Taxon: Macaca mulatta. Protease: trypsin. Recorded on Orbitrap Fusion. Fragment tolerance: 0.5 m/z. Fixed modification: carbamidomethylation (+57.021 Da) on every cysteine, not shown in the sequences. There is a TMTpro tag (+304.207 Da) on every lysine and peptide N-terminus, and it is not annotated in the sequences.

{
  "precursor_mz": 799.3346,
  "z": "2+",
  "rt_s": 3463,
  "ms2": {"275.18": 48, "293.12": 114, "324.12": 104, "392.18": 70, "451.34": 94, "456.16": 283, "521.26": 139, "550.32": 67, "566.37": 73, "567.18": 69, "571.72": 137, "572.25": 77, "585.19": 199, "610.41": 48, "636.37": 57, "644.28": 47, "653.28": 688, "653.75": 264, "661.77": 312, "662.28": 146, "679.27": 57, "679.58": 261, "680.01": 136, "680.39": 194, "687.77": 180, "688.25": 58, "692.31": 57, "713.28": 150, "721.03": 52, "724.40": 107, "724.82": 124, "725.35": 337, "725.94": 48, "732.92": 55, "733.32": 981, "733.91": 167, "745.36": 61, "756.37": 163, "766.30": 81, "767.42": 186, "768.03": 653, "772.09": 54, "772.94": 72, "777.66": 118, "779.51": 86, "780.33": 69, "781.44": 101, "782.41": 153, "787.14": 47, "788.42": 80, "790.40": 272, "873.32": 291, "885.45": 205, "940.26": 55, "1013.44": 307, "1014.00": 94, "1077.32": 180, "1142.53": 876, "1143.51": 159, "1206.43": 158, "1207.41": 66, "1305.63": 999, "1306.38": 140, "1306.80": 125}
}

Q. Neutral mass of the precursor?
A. A neutral mass of 1596.655 Da follows from (m/z − 1.00728) × 2.

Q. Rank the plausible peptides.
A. SEGFCQEYCN
Reliability: 99%

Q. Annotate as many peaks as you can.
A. {"y2-18": 275.18, "y2": 293.12, "b1": 392.18, "y3": 456.16, "b2": 521.26, "a3": 550.32, "y4": 585.19, "y5": 713.28, "b4": 725.35, "p-18(2+)": 790.40, "y6": 873.32, "b5": 885.45, "b6": 1013.44, "y8": 1077.32, "b7": 1142.53, "b7 M+1": 1143.51, "y9": 1206.43, "y9 M+1": 1207.41, "b8": 1305.63}

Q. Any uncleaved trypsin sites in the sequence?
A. No missed sites.

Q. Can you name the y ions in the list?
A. y2, y3, y4, y5, y6, y8 and y9.

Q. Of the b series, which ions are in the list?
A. b1, b2, b4, b5, b6, b7 and b8.